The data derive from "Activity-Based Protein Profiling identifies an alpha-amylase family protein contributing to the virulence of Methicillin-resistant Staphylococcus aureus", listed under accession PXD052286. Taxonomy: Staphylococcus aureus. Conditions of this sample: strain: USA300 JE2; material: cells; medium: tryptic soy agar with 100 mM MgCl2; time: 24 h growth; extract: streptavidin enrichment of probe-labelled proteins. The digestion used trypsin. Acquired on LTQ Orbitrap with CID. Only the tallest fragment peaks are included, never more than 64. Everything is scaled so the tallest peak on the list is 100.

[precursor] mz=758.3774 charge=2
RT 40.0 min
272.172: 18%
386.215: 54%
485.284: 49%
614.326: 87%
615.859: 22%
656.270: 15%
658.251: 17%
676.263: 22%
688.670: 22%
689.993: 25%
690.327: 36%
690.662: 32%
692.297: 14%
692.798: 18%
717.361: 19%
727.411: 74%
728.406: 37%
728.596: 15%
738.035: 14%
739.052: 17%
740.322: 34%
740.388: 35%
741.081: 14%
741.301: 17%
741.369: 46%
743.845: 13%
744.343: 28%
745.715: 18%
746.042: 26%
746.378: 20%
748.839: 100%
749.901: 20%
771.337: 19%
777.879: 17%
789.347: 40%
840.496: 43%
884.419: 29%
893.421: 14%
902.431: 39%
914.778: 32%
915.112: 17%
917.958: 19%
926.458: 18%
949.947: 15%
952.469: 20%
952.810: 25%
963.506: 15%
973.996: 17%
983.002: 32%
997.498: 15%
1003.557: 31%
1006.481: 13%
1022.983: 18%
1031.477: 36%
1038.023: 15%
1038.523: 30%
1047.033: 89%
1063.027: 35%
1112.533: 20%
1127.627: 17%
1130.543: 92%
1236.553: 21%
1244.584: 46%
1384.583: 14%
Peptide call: SFDYYIIEVNPR
Posterior probability: 0.99
Calculated monoisotopic mass: 1514.7405 Da; Neutral mass: 1514.740 Da; Termini: one end was not made by the enzyme
Peak identities:
272.172  y2+
386.215  y3+
485.284  y4+
614.326  y5+
658.251  b5-H2O+
676.263  b5+
727.411  y6+
771.337  b6-H2O+
789.347  b6+
840.496  y7+
884.419  b7-H2O+
902.431  b7+
1003.557  y8+
1031.477  b8+
1112.533  b9-H2O+
1130.543  b9+
1244.584  b10+